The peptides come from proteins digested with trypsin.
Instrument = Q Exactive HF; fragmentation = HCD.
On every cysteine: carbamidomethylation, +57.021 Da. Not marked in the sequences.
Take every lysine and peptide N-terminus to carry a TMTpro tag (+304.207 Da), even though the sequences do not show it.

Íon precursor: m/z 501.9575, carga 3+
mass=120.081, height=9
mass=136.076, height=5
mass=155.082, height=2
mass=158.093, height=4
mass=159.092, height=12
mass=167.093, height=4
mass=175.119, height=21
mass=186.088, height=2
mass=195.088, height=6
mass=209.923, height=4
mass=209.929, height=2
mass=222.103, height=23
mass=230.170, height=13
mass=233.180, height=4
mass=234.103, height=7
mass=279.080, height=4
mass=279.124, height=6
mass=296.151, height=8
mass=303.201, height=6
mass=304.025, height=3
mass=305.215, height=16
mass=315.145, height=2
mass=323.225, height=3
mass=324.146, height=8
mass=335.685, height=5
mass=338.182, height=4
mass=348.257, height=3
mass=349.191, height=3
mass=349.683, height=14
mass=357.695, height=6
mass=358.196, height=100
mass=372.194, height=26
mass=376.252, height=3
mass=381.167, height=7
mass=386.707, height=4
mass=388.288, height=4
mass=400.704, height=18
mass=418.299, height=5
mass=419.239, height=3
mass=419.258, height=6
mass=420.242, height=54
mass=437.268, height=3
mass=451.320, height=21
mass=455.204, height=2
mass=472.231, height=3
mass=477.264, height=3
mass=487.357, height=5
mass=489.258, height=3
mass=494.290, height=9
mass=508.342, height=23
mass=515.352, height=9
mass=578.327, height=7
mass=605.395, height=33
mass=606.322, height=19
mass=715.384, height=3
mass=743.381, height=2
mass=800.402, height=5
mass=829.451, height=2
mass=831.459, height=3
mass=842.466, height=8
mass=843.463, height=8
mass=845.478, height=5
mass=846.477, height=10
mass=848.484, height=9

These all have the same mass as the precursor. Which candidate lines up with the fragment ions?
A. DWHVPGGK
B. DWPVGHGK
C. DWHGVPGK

C. Looking at matched b and y ions, we get 6 for A, 4 for B and 10 for C.

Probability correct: 99%
Peak identities: 159.09 (imm W) | 303.20 (y3++) | 305.22 (intact tag) | 372.19 (b3++) | 381.17 (internal WHG) | 400.70 (b4++) | 420.24 (b1) | 451.32 (y1) | 508.34 (y2) | 578.33 (a2) | 605.40 (y3) | 606.32 (b2) | 715.38 (a3) | 743.38 (b3) | 800.40 (b4)